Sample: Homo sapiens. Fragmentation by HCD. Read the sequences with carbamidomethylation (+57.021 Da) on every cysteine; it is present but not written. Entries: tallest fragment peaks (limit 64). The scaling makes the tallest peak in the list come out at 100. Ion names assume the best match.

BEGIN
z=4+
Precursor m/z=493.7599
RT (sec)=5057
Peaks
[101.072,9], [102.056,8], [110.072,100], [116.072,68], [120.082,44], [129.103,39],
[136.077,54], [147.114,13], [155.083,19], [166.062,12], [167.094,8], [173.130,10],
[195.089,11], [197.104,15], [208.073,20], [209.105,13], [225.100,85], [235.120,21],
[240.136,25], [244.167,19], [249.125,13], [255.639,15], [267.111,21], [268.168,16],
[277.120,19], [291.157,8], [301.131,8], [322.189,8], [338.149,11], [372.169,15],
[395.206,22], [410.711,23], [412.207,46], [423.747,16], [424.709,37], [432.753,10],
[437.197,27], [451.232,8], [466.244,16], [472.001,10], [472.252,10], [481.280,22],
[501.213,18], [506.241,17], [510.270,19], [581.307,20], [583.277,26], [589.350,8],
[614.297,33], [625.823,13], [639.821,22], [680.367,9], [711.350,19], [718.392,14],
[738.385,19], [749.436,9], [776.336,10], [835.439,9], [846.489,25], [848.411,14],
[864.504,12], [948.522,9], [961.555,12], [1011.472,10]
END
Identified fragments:
102.056	imm(E)
110.072	imm(H)
116.072	y1
120.082	imm(F)
136.077	imm(Y)
155.083	internal-PG
197.104	a2
209.105	internal-AH
225.100	b2
235.120	internal-PH
244.167	y2
249.125	internal-FE-CO
255.639	y4(2+)
267.111	internal-HQ[+0.9840]
268.168	internal-PGL
277.120	internal-FE
291.157	y5(2+)
301.131	internal-HY
322.189	internal-LAH
338.149	internal-AHQ[+0.9840]
372.169	b3
395.206	internal-HQ[+0.9840]K
424.709	b7(2+)
432.753	y8(2+)
451.232	internal-LAHQ[+0.9840]
466.244	internal-AHQ[+0.9840]K
472.001	y16(4+)
472.252	y16(4+) iso1
481.280	y9(2+)
501.213	b4
506.241	b8(2+)
510.270	y4
581.307	y5
583.277	b10(2+)
589.350	internal-PGLLAH
614.297	b5
639.821	b11(2+)
711.350	b6
848.411	b7
864.504	y8
961.555	y9
1011.472	b8
Sequence: SHFELPHYPGLLAHQ[+0.9840]KP - very high
Calculated mass: 1971.0003 Da
Mass error: +5.2 ppm
Backbone bonds with an ion: 15 of 16
Taxon: Homo sapiens
Order taken from the database: H14-Q15